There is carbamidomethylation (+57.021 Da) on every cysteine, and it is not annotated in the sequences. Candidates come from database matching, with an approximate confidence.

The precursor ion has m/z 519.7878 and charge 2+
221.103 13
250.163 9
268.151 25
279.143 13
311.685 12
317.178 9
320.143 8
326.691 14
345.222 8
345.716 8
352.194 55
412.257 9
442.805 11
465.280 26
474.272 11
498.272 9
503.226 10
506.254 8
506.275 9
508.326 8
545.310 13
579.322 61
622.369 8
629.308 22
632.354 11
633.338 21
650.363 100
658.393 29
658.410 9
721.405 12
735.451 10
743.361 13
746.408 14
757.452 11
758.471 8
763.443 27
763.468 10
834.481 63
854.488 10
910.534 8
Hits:
* THLLNALAW [firm]
Chemical formula: C49H75N13O12; Monoisotopic mass: 1037.5658 Da; Precursor error: -4.6 ppm; Share of listed intensity explained: 54%; Backbone bonds with an ion: 6 of 8; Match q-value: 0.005; Organism: Caulobacter vibrioides; Precursor neutral mass: 1037.561 Da
Fragment ions:
- b2-H2O, 221.103
- b3, 352.194
- b4, 465.280
- b5, 579.322
- a6, 622.369
- b6-H2O, 632.354
- b6-NH3, 633.338
- b6, 650.363
- a7, 735.451
- b7, 763.443
- b8, 834.481

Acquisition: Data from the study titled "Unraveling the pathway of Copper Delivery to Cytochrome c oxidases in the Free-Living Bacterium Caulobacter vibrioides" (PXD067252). The analysed material came from Caulobacter vibrioides NA1000. The sample: strain: NA1000; material: whole cells. Protease: trypsin. Measurements were performed with timsTOF Pro as the instrument.